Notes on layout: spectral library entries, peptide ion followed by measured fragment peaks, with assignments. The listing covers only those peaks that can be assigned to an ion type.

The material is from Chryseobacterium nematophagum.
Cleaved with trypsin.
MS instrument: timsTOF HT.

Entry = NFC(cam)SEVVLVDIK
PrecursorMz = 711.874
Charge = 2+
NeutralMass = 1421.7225
M/Z  RelativeIntensity  Annotation
234.124  1268  a2
260.197  700  y2
316.153  555  int(SEV)
328.187  533  int(EVV)
359.103  618  int(C(cam)SE-H2O)
375.223  2739  y3
377.115  1172  int(C(cam)SE)
415.219  635  int(SEVV)
422.150  3296  b3
427.257  666  int(VLVD)
474.296  2128  y4
476.180  1654  int(C(cam)SEV)
581.314  1919  y10²⁺
587.377  5610  y5
620.214  940  b5-H2O
638.226  828  b5
686.445  6357  y6
702.860  597  parent-H2O²⁺
709.301  475  a6
720.274  595  b6-NH3
737.292  1002  b6
785.515  5947  y7
836.360  998  b7
914.558  4070  y8
983.579  573  y9-H2O
1001.588  10000  y9
1143.604  1384  y10-H2O
1161.619  8511  y10
//
Assignment confidence: confident

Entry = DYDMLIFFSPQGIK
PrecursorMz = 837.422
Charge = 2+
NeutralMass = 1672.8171
M/Z  RelativeIntensity  Annotation
394.122  5211  b3
525.164  3656  b4
542.322  1592  y5
610.256  3193  a5
629.362  5592  y6
638.246  4285  b5
776.427  5387  y7
923.505  10000  y8
1036.585  8336  y9
1045.471  1545  b8
1149.666  1838  y10
//
Assignment confidence: confident